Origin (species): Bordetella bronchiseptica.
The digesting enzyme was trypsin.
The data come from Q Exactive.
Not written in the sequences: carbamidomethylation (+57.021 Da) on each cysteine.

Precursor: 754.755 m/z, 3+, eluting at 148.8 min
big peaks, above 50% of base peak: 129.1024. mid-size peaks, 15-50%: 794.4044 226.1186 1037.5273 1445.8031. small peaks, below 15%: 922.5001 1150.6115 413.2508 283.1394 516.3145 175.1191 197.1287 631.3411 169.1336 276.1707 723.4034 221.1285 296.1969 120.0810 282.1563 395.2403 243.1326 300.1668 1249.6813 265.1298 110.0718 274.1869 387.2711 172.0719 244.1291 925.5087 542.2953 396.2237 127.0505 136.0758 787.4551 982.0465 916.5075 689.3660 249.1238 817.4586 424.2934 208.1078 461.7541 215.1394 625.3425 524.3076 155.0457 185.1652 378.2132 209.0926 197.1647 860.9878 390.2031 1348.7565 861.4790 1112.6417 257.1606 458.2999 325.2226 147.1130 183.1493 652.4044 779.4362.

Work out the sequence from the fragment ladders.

Precursor (3+) at m/z 754.755: neutral mass 2261.243 Da.

We read the y series from the C-terminus, starting from water plus a proton (19.018):
y1 175.1191: +156.1013 = R
y2 274.1869: +99.0678 = V
y3 387.2711: +113.0842 = L/I
y4 516.3145: +129.0434 = E
y5 631.3411: +115.0266 = D
y6 794.4044: +163.0633 = Y
y7 922.5001: +128.0957 = K
y8 1037.5273: +115.0272 = D
y9 1150.6115: +113.0842 = L/I
y10 1249.6813: +99.0698 = V
y11 1348.7565: +99.0752 = V
y12 1445.8031: +97.0466 = P
From the final y ion to the full peptide (MH+): 816.45 = a gap, not read here

b ladder, read from the N-terminal end, beginning with a proton (1.007):
b2 172.0719: +171.0646 = tentatively G + N, order unknown
b3 300.1668: +128.0949 = K
b4 413.2508: +113.0840 = L/I
b5 542.2953: +129.0445 = E
b6 689.3660: +147.0707 = F
b7 817.4586: +128.0926 = K
b ion 1112.6417: +295.1831 = a gap, not read here

That gives [171.0646]KLEFKPVVLDKYDELVR; these steps do not settle the rest. L = Leu or Ile.

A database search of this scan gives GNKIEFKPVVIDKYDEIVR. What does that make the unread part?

GN weighs 171.064, for the gap of 171.0646.
Its calculated mass is 2261.242 Da, and the precursor gives 2261.243.

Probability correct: 99%
Fragment matches:
| m/z | ion |
|---|---|
| 120.0810 | imm(F) |
| 136.0758 | imm(Y) |
| 155.0457 | b2-NH3 |
| 169.1336 | internal PV-CO |
| 172.0719 | b2 |
| 175.1191 | y1 |
| 197.1287 | internal PV |
| 215.1394 | internal IE-CO |
| 243.1326 | internal IE |
| 244.1291 | internal DK |
| 257.1606 | y2-NH3 |
| 274.1869 | y2 |
| 276.1707 | internal FK |
| 282.1563 | b3-H2O |
| 283.1394 | b3-NH3 |
| 296.1969 | internal PVV |
| 300.1668 | b3 |
| 325.2226 | internal KPV |
| 387.2711 | y3 |
| 390.2031 | internal IEF |
| 395.2403 | b4-H2O |
| 396.2237 | b4-NH3 |
| 413.2508 | b4 |
| 424.2934 | internal KPVV |
| 461.7541 | y7++ |
| 516.3145 | y4 |
| 524.3076 | internal PVVID |
| 542.2953 | b5 |
| 625.3425 | y10++ |
| 631.3411 | y5 |
| 652.4044 | internal PVVIDK |
| 689.3660 | b6 |
| 723.4034 | y12++ |
| 787.4551 | y13++ |
| 794.4044 | y6 |
| 817.4586 | b7 |
| 860.9878 | y14++ |
| 916.5075 | y15-H2O++ |
| 922.5001 | y7 |
| 925.5087 | y15++ |
| 982.0465 | y16++ |
| 1037.5273 | y8 |
| 1112.6417 | b10 |
| 1150.6115 | y9 |
| 1249.6813 | y10 |
| 1348.7565 | y11 |
| 1445.8031 | y12 |